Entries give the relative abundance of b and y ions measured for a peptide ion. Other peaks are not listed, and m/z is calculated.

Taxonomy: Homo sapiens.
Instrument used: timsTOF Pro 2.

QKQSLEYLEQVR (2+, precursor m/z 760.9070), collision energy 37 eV
{257.161, 100} = b2
{385.219, 42} = b3
{402.246, 46} = y3
{472.251, 65} = b4
{531.289, 17} = y4
{585.336, 62} = b5
{644.373, 56} = y5
{714.378, 38} = b6
{807.436, 57} = y6
{936.479, 86} = y7
{990.525, 35} = b8
{1049.563, 51} = y8
{1119.568, 30} = b9
{1136.595, 31} = y9
{1264.653, 79} = y10

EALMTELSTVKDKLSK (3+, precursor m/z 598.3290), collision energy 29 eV
{503.301, 56} = y9^2
{559.843, 84} = y10^2
{624.364, 100} = y11^2
{674.888, 40} = y12^2
{740.408, 43} = y13^2
{918.562, 31} = y8
{1005.594, 31} = y9
{1247.721, 15} = y11

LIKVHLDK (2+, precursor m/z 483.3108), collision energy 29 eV
{262.140, 64} = y2
{355.270, 45} = b3
{375.224, 30} = y3
{512.283, 36} = y4
{591.398, 60} = b5
{611.351, 100} = y5
{704.482, 14} = b6
{739.446, 71} = y6
{819.509, 38} = b7
{852.530, 33} = y7

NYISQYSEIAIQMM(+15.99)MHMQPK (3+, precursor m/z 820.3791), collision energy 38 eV
{244.166, 15} = y2
{278.114, 51} = b2
{372.224, 23} = y3
{391.198, 100} = b3
{478.230, 31} = b4
{503.265, 17} = y4
{589.253, 23} = y9^2
{606.288, 35} = b5
{640.324, 43} = y5
{645.795, 5} = y10^2
{681.313, 27} = y11^2
{737.856, 48} = y12^2
{769.352, 43} = b6
{771.364, 29} = y6
{845.893, 26} = y14^2
{856.384, 28} = b7
{927.424, 58} = y15^2
{985.426, 11} = b8
{991.454, 28} = y16^2
{1034.970, 81} = y17^2
{1049.440, 12} = y8
{1091.512, 31} = y18^2
{1098.510, 6} = b9
{1177.499, 5} = y9
{1290.583, 5} = y10
{1361.620, 11} = y11
{1474.704, 41} = y12
{1541.730, 6} = b13
{1603.746, 11} = y13

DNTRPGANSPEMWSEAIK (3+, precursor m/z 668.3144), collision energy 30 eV
{230.077, 13} = b2
{331.125, 5} = b3
{331.234, 14} = y3
{367.198, 16} = y6^2
{413.694, 56} = b8^2
{457.210, 54} = b9^2
{460.277, 34} = y4
{487.226, 50} = b4
{505.736, 20} = b10^2
{545.766, 100} = y9^2
{547.309, 54} = y5
{570.257, 28} = b11^2
{589.282, 35} = y10^2
{635.778, 31} = b12^2
{641.300, 28} = b6
{712.337, 13} = b7
{728.817, 5} = b13^2
{733.388, 44} = y6
{758.859, 40} = y14^2
{772.333, 24} = b14^2
{826.380, 20} = b8
{836.909, 20} = y15^2
{864.428, 65} = y7
{872.373, 14} = b16^2
{887.433, 32} = y16^2
{913.412, 62} = b9
{993.471, 32} = y8
{1090.524, 69} = y9
{1139.508, 22} = b11
{1177.556, 11} = y10
{1270.548, 25} = b12
{1291.599, 15} = y11
{1419.657, 5} = y13

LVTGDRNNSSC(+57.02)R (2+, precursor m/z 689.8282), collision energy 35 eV
{422.182, 100} = y3
{509.214, 61} = y4
{737.299, 14} = y6
{1044.507, 47} = b10
{1204.537, 15} = b11

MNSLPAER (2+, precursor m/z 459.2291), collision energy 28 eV
{246.091, 32} = b2
{333.123, 24} = b3
{375.199, 18} = y3
{472.251, 100} = y4
{585.336, 17} = y5
{672.367, 36} = y6
{786.410, 20} = y7